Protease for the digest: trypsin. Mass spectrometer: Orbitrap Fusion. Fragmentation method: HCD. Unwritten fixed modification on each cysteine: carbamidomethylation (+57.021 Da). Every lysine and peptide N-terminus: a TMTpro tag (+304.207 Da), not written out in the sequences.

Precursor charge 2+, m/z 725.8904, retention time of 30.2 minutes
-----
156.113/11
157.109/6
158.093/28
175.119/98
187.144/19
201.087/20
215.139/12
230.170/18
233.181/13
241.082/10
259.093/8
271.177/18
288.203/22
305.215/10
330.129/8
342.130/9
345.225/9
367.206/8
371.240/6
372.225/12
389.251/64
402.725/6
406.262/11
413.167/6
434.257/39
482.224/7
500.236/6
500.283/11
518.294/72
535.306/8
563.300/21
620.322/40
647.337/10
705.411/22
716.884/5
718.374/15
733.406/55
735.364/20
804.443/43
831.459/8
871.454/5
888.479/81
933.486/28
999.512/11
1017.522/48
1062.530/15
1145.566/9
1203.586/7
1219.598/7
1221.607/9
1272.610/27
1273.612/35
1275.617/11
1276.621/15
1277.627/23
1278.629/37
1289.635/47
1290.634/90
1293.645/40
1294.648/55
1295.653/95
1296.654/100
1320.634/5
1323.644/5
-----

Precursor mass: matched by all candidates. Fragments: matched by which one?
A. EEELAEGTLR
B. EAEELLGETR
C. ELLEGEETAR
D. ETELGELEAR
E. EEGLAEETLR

Answer: E

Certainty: very strong
Peaks accounted for:
157.11,y1-H2O
158.09,y1-NH3
175.12,y1
187.14,internal TL-CO
201.09,internal AE
215.14,internal TL
241.08,internal EE-H2O
259.09,internal EE
271.18,y2-NH3
288.20,y2
305.22,whole tag
330.13,internal AEE
371.24,y3-H2O
372.23,y3-NH3
389.25,y3
406.26,a1
434.26,b1
500.28,y4-H2O
518.29,y4
535.31,a2
563.30,b2
620.32,b3
647.34,y5
705.41,a4
716.88,precursor-H2O^2
718.37,y6
733.41,b4
804.44,b5
831.46,y7
871.45,y8-NH3
888.48,y8
933.49,b6
999.51,y9-H2O
1017.52,y9
1062.53,b7
1145.57,b8-H2O